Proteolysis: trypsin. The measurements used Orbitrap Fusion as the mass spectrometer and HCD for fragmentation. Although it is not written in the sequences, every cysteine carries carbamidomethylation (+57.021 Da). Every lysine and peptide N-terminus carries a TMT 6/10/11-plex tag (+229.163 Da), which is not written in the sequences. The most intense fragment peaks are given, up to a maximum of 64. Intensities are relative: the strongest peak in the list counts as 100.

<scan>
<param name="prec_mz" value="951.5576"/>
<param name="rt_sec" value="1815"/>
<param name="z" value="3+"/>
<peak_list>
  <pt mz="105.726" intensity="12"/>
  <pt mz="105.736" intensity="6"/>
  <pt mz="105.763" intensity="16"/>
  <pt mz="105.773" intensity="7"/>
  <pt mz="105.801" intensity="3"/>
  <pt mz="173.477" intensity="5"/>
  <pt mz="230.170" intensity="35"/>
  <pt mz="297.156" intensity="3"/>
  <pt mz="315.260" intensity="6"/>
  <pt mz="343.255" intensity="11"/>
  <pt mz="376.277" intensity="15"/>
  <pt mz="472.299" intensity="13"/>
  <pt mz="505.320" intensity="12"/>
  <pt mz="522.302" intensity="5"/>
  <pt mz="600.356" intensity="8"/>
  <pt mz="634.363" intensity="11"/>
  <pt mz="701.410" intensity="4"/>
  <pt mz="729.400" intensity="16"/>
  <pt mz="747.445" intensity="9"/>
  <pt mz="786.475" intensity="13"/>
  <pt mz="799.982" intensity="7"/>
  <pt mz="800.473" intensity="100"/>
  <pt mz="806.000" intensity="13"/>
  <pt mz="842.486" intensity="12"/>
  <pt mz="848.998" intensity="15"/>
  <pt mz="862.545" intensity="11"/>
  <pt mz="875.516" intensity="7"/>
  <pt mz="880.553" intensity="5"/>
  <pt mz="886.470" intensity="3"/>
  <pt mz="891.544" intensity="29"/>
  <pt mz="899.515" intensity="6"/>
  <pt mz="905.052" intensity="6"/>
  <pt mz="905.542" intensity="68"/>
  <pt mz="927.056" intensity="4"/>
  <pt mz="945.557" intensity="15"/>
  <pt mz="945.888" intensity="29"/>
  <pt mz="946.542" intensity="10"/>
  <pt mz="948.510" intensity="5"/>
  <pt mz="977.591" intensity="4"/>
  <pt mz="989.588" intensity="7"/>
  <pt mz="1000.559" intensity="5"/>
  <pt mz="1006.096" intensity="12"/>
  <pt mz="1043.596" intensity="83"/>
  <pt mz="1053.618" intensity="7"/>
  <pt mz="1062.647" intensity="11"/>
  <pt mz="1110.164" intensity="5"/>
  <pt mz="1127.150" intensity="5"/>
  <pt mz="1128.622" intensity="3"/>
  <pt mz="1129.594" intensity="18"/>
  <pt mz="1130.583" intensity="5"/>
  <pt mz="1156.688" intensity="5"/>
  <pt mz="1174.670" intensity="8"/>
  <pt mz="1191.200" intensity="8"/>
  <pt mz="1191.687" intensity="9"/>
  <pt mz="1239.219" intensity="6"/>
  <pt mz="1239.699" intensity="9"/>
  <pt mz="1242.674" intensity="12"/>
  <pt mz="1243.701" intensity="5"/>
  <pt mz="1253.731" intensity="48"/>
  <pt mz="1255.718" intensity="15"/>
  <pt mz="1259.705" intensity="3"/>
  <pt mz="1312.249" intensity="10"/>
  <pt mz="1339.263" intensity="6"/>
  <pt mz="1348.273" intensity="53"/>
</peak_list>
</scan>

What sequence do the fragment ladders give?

The neutral mass calculated from the precursor m/z 951.5576 and charge 3+ is 2851.651 Da.

y fragments, read from the C-terminus, starting with one water and one proton (19.018):
y1 376.277: +357.259 = K(+229.16)
y2 505.320: +129.043 = E
y3 634.363: +129.043 = E
y4 747.445: +113.082 = L/I
y5 875.516: +128.071 = Q
y6 946.542: +71.026 = A
y7 1043.596: +97.054 = P
y8 1156.688: +113.092 = L/I
y9 1253.731: +97.043 = P
Mass difference, last y ion to MH+: 1598.93 = a stretch that the mass alone does not identify

From the N-terminus, the b series, with one proton (1.007) as its origin:
b1 343.255: +342.248 = L/I with the terminal +229.16
b2 472.299: +129.044 = E
b3 600.356: +128.057 = Q
b4 729.400: +129.044 = E
b5 842.486: +113.086 = L/I
b6 899.515: +57.029 = G
b7 1000.559: +101.044 = T
b8 1129.594: +129.035 = E
b9 1242.674: +113.080 = L/I

The complement of y 1253.731 lies 357.26 from b 1242.674: K(+229.16)

The peptide IEQELGTEIKPIPAQIEEK is the match, with a theoretical mass of 2851.652 Da. The ladders do not distinguish L from I.

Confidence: high
Matched peaks: cleaved tag (230.170) | int(PAQ) (297.156) | a1 (315.260) | b1 (343.255) | y1 (376.277) | b2 (472.299) | y2 (505.320) | y7^2+ (522.302) | b3 (600.356) | y3 (634.363) | b4 (729.400) | y4 (747.445) | b10^2+ (800.473) | y10^2+ (806.000) | b5 (842.486) | b11^2+ (848.998) | y11^2+ (862.545) | y5 (875.516) | b6 (899.515) | b12^2+ (905.542) | y12^2+ (927.056) | precursor-18^3+ (945.557) | precursor-17^3+ (945.888) | y6 (946.542) | y13^2+ (977.591) | b14^2+ (989.588) | b7 (1000.559) | y14^2+ (1006.096) | y7 (1043.596) | b15^2+ (1053.618) | y15^2+ (1062.647) | b16^2+ (1110.164) | y16^2+ (1127.150) | b8 (1129.594) | y8 (1156.688) | b17^2+ (1174.670) | y17^2+ (1191.200) | b18^2+ (1239.219) | b9 (1242.674) | y9 (1253.731) | y18^2+ (1255.718)